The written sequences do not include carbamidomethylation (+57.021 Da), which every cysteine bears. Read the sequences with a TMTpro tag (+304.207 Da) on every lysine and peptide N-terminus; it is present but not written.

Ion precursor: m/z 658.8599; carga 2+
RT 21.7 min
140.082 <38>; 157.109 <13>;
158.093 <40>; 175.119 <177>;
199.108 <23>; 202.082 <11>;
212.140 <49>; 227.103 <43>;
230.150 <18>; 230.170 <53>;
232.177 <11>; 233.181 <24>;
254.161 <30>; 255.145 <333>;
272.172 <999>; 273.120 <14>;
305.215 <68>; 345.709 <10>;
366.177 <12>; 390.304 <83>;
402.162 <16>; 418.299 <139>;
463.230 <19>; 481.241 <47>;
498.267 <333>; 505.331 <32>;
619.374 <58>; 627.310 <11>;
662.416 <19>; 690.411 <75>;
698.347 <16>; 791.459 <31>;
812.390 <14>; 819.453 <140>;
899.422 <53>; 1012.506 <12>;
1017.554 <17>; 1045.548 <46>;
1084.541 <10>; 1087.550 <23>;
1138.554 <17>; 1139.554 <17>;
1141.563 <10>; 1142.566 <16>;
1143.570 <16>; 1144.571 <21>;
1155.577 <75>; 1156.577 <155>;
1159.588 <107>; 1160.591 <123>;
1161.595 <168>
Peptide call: ISNAEPEPR [99%]
Precursor error: -0.3 ppm | Explained intensity: 74% | Bonds covered: 7 of 8 | Taxon: Rattus norvegicus | Measured neutral mass: 1315.705 Da | Residues whose order the peaks leave open: P6-E7
Peak annotations: 157.109 y1-H2O+, 158.093 y1-NH3+, 175.119 y1+, 199.108 internal EP-CO, 202.082 internal SN, 227.103 internal EP, 254.161 y2-H2O+, 255.145 y2-NH3+, 272.172 y2+, 273.120 internal SNA, 305.215 intact tag, 390.304 a1+, 402.162 internal SNAE, 418.299 b1+, 481.241 y4-NH3+, 498.267 y4+, 505.331 b2+, 619.374 b3+, 627.310 y5+, 662.416 a4+, 690.411 b4+, 698.347 y6+, 791.459 a5+, 812.390 y7+, 819.453 b5+, 899.422 y8+, 1017.554 a7+, 1045.548 b7+

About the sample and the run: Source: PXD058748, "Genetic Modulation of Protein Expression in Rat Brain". This one is from Rattus norvegicus. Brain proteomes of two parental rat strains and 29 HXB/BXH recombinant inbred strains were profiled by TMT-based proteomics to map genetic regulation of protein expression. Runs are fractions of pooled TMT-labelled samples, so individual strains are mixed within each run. Conditions of this sample: material: whole brain. The protease here was trypsin. The instrument in this experiment was Orbitrap Fusion; ions were fragmented by HCD.